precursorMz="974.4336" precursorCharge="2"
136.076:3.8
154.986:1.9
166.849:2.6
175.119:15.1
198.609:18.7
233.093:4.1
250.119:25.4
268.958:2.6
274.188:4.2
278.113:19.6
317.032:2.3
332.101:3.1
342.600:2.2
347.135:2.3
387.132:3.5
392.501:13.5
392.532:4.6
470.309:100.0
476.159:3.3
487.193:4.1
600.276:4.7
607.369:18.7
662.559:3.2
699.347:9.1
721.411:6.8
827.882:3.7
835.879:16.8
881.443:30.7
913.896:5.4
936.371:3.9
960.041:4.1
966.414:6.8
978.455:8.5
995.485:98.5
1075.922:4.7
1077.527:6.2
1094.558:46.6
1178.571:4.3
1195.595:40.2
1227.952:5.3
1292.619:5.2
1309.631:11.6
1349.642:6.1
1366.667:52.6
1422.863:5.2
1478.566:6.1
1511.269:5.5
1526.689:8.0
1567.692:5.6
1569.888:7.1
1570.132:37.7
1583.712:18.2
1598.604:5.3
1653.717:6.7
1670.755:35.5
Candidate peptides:
#1 NYSGC(+57.02)GNTVNC(+57.02)NHPVVR (99%)
Modified residues: carbamidomethylation on C5 and carbamidomethylation on C11
Bonds covered: 14 of 16
Measured neutral mass: 1946.853 Da
Stretches of unproven order: N1-Y2, P14-V15
Peak annotations: [(136.076, "Imm-Y"), (175.119, "y1+"), (250.119, "a2+"), (274.188, "y2+"), (278.113, "b2+"), (332.101, "C(+57.02)GN internal"), (347.135, "b3-H2O+"), (470.309, "y4+"), (607.369, "y5+"), (721.411, "y6+"), (835.879, "y15++"), (881.443, "y7+"), (978.455, "y8-NH3+"), (995.485, "y8+"), (1077.527, "y9-NH3+"), (1094.558, "y9+"), (1178.571, "y10-NH3+"), (1195.595, "y10+"), (1292.619, "y11-NH3+"), (1309.631, "y11+"), (1349.642, "y12-NH3+"), (1366.667, "y12+"), (1478.566, "b13+"), (1526.689, "y13+"), (1583.712, "y14+"), (1653.717, "y15-NH3+"), (1670.755, "y15+")]

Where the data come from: Recorded for this sample: organism: Treponema phagedenis; material: cell pellet. Digest: trypsin. The instrument was Q Exactive.